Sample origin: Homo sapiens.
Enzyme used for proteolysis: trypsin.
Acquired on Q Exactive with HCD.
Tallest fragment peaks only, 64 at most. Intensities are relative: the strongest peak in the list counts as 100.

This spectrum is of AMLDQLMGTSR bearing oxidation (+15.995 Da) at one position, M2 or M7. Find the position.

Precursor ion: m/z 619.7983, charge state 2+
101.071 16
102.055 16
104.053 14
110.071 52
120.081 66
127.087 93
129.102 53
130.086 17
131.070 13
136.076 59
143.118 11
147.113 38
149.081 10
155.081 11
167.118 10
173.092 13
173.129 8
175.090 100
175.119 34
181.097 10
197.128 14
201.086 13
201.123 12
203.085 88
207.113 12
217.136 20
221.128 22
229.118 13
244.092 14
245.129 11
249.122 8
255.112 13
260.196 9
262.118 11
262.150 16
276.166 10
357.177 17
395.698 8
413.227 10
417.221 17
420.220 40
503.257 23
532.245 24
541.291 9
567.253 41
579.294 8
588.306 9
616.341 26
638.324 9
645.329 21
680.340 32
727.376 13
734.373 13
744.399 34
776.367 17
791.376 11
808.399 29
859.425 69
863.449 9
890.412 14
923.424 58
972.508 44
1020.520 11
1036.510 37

M7 accounts for b(2) at 203.085, y(5) at 567.253 and y(8) at 923.424, which M2 cannot do. The modification is on M7: AMLDQLM(ox)GTSR.

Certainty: 99%
Interpreted peaks: 175.119 y(1); 262.150 y(2); 420.220 y(4); 567.253 y(5); 680.340 y(6); 808.399 y(7); 923.424 y(8); 1036.510 y(9); 203.085 b(2); 503.257 y(5)-CH4SO; 616.341 y(6)-CH4SO; 744.399 y(7)-CH4SO; 791.376 y(7)-NH3; 395.698 y(7)-H2O++; 859.425 y(8)-CH4SO; 972.508 y(9)-CH4SO; 175.090 a(2); 357.177 int. LDQ; 101.071 immonium Q; 104.053 immonium M